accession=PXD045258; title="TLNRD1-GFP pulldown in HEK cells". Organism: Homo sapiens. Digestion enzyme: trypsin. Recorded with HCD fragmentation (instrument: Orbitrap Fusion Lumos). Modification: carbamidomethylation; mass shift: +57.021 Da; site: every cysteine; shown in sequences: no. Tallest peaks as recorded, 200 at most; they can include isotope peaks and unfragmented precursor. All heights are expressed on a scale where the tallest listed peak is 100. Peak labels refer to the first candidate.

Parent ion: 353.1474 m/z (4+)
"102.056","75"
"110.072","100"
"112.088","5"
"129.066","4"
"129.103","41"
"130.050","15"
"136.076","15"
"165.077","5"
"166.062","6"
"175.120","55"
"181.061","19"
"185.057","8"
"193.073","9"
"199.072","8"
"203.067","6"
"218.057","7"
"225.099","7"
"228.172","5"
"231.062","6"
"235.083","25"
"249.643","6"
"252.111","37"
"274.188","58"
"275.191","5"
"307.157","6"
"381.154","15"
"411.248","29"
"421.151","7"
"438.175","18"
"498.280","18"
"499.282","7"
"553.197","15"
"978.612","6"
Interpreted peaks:
- immonium H, 110.072
- immonium E, 102.056
- y2, 274.188
- y1, 175.120
- b2, 252.111
- y3, 411.248
- b2-NH3, 235.083
- y4, 498.280
- b4, 438.175
- b3, 381.154
- b5, 553.197
- int(DS-H2O), 185.057
- y4 isotope, 499.282
- b4-NH3, 421.151
- int(SH), 225.099
- y4++, 249.643
- int(DS), 203.067
- y5++, 307.157
- int(DD), 231.062
- y2 isotope, 275.191
- immonium R-NH3, 112.088
Interpretation: NHEGDEDDSHVR
Probability: 99%
Formula: C54H80N20O25 | Mass error: +0.1 ppm | Explained intensity: 78% | Backbone bonds with an ion: 9 of 11 | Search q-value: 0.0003 | Protein: E3 ubiquitin-protein ligase CHIP (STUB1, Q9UNE7) | Position in protein: 183-194 | Protein's organism: Homo sapiens | Residues whose order the peaks leave open: N1-H2, E6-D7